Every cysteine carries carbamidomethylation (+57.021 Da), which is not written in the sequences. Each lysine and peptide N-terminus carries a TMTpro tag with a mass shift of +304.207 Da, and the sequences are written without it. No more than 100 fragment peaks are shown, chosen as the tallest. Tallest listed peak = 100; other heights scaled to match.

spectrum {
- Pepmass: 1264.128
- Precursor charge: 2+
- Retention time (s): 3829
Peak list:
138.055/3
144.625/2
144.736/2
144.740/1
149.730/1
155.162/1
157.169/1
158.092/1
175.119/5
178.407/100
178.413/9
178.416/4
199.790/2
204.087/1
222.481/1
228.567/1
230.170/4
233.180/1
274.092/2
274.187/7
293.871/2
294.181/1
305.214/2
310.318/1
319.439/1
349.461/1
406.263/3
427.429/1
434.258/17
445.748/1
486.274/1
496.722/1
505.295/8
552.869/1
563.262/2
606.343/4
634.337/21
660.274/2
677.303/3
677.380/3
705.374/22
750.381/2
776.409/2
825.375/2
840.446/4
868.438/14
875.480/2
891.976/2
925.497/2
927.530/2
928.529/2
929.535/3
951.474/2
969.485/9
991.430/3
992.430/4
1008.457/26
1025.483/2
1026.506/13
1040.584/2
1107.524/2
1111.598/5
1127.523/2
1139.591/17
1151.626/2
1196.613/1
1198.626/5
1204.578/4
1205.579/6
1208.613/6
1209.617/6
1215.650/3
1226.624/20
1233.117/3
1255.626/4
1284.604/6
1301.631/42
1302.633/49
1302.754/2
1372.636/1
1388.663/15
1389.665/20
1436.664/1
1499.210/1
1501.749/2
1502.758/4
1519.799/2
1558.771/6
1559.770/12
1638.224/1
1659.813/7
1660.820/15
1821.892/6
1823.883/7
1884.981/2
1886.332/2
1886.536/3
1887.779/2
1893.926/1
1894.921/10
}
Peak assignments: y1 +R (175.119), y2 +V (274.187), y4 +CE (563.262), y5 +N (677.303), y8 +PSF (1008.457), y9 +V (1107.524), y10 +P (1204.578), y11 +P (1301.631), y12 +S (1388.663), y13 +L (1501.749), y14 +G (1558.771), y15 +T (1659.813), y17 +AY (1893.926), b1 +E (434.258), b2 +A (505.295), b3 +E (634.337), b4 +A (705.374), b5 +Y (868.438), b6 +T (969.485), b7 +G (1026.506), b8 +L (1139.591), b9 +S (1226.624), b12 +PPV (1519.799), y1-NH3 (158.092), y5-NH3 (660.274), y8-NH3 (991.430), y11-NH3 (1284.604), b6-H2O (951.474), b9-H2O (1208.613), a1 (406.263), a3 (606.343), a4 (677.380), a5 (840.446), a8 (1111.598), a9 (1198.626), int. PPV (294.181), cleaved tag (305.214), y10 13C (1205.579), b9-H2O 13C (1209.617), y11 13C (1302.633), y12 13C (1389.665)
Plausible peptides:
* EAEAYTGLSPPVPSFNCEVR, 0.99
Chemical formula: C105[13C]7H172N26[15N]2O36S; Theoretical neutral mass: 2526.2385 Da; Share of listed intensity explained: 61%; Bonds covered: 16 of 19; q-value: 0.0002; From protein: E3 ubiquitin-protein ligase Praja-2 (PJA2, O43164); Position in protein: 208-227; Species: Homo sapiens; Measured neutral mass: 2526.241 Da; Stretches of unproven order: P13-F15, C17-E18

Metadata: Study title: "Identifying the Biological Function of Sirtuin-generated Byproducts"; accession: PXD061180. Sample organism: Homo sapiens. Digested with trypsin. Acquired on Orbitrap Fusion Lumos with HCD.